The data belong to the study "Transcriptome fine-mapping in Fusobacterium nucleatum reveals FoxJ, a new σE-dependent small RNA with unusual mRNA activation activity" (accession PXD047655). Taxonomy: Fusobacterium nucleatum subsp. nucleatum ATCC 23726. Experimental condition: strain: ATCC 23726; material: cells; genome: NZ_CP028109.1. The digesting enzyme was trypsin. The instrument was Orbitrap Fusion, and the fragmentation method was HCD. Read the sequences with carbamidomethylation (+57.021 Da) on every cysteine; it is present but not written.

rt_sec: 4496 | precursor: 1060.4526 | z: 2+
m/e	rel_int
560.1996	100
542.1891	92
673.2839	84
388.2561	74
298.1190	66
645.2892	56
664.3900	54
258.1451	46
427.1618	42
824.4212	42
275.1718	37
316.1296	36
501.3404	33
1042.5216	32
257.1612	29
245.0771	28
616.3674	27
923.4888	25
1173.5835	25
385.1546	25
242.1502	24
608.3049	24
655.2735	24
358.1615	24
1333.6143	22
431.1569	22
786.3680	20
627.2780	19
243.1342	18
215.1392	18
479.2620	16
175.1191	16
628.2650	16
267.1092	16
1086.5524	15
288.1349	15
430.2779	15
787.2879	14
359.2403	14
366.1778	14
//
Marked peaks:
m/z 175.1191: y1
m/z 359.2403: y3
m/z 430.2779: y4
m/z 664.3900: y6
m/z 824.4212: y7
m/z 923.4888: y8
m/z 1086.5524: y9
m/z 1173.5835: y10
m/z 1333.6143: y11
m/z 385.1546: b3
m/z 787.2879: b6
Top candidate: CIE(-h2o)CNQCSYVCPHAAIR
Chance of being right: 0.85
Runners-up: another sequence or form, 0.15
Mass error: +2.4 ppm
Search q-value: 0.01
Measured neutral mass: 2118.891 Da
Residues the ladder does not order: C1-E3, C4-Q6, P12-H13, A15-I16